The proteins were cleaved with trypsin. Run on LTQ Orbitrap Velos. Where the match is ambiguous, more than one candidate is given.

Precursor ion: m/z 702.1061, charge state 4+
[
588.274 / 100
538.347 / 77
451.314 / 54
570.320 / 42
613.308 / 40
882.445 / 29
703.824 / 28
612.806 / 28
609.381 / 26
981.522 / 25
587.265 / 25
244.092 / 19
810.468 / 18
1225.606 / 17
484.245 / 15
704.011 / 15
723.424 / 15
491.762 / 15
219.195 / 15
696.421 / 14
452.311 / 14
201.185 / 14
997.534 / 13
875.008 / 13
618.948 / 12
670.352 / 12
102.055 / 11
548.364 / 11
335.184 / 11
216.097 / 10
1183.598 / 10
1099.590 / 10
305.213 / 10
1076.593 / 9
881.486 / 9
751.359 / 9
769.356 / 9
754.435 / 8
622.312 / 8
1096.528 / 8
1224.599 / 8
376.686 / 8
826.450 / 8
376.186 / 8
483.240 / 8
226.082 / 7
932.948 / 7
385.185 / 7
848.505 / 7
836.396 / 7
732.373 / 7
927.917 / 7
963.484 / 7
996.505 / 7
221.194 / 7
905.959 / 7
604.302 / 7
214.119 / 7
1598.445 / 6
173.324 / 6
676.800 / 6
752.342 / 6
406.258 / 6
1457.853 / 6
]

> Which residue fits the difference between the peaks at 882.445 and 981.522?
With a residue mass of 99.068, valine (V) matches the gap of 99.077.

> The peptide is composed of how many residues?
22 residues in total.

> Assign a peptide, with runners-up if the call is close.
[iTRAQ8plex]-TM[Oxidation]ESLVNELSGAADADASNASK[iTRAQ8plex] [confident, 99%]

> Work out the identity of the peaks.
102.055 (immonium E), 216.097 (internal SGA), 406.258 (b_1), 451.314 (y_1), 538.347 (y_2), 609.381 (y_3), 723.424 (y_4), 751.359 (b_4-H2O), 769.356 (b_4), 810.468 (y_5), 881.486 (y_6), 882.445 (b_5), 981.522 (b_6), 996.505 (y_7), 1224.599 (b_8)

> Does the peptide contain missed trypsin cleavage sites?
There are none.

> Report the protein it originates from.
Uncharacterized protein (PHATRDRAFT_31963, B7FPU2), residues 176 to 197.

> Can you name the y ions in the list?
y1, y2, y3, y4, y5, y6 and y7.

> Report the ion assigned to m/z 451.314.
Ion y_1 is the peak at m/z 451.314: the last residue (K), charge 1+.